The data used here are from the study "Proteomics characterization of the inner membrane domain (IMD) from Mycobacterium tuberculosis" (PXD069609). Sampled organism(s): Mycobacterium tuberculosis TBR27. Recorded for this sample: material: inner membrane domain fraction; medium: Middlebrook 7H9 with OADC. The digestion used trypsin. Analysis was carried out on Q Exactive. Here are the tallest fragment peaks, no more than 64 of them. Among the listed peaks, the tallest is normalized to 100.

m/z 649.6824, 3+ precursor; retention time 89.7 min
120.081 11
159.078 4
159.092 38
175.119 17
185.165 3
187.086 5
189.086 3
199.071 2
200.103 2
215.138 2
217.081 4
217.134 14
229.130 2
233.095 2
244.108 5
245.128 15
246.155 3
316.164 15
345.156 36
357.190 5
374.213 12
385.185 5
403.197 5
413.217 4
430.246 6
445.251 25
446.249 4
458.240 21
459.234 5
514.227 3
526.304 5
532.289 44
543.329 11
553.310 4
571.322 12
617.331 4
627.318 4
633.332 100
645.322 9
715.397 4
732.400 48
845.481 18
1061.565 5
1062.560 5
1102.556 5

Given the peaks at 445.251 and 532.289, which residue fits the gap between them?
Difference 87.038, in line with serine (S) (residue mass 87.032).

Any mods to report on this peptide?
Modifications to report: none.

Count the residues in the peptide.
The peptide has 18 residues.

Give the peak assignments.
120.081: imm F
159.078: b2
159.092: imm W
175.119: y1
189.086: int(TS)
199.071: int(SE-H2O)
200.103: int(AQ)
217.081: int(SE)
217.134: int(PF-CO)
229.130: y2-NH3
244.108: int(GW)
245.128: int(PF)
246.155: y2
316.164: int(PFA)
345.156: b3
357.190: y3-NH3
374.213: y3
403.197: int(PFAS)
430.246: a4
445.251: y4
446.249: y4 isotope
458.240: b4
532.289: y5
543.329: a5
553.310: b5-H2O
571.322: b5
633.332: y6
645.322: int(PFASEL)
732.400: y7
845.481: y8
1061.565: y10
1062.560: y10 isotope
1102.556: b10

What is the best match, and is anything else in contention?
1. TGWLLPFASELVTSAQAR 0.99

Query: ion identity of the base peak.
For m/z 633.332, the assignment is y6: the last 6 residues (TSAQAR), charge 1+.

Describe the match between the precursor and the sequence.
theoretical_mz=649.6827; error=-0.4 ppm.

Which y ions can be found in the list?
y1, y2, y3, y4, y5, y6, y7, y8 and y10.

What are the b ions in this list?
b2, b3, b4, b5 and b10.